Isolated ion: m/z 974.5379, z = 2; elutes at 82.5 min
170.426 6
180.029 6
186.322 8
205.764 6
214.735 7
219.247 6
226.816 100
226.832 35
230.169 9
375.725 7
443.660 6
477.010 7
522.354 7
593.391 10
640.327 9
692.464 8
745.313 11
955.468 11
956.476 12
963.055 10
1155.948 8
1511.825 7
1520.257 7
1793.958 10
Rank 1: [TMTpro]-GYDLSDVMAVAAK[TMTpro] (highly likely)
PTMs: a TMTpro tag on the N-terminus and a TMTpro tag on K13 | Elemental formula: C74[13C]14H144N16[15N]4O26S | Theoretical neutral mass: 1947.0632 Da | Precursor error: -1.0 ppm | Explained intensity: 18% | Backbone bonds with an ion: 5 of 12 | From protein: D-alanyl-D-alanine carboxypeptidase (Bd3459, Q6MHT0) | Position in protein: 325-337
Ions assigned: 522.354 is y2, 593.391 is y3, 640.327 is b3, 692.464 is y4, 955.468 is b6, 956.476 is b6 iso1

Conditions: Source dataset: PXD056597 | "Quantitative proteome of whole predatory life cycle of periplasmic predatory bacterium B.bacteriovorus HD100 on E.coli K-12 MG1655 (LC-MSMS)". Biological source: Bdellovibrio bacteriovorus HD100. Experimental condition: strain: HD100 and K-12 MG1655; material: cell pellet; genotype: wild type; medium: Ca/HEPES buffer. Cleaved with trypsin. Instrument = Orbitrap Fusion Lumos.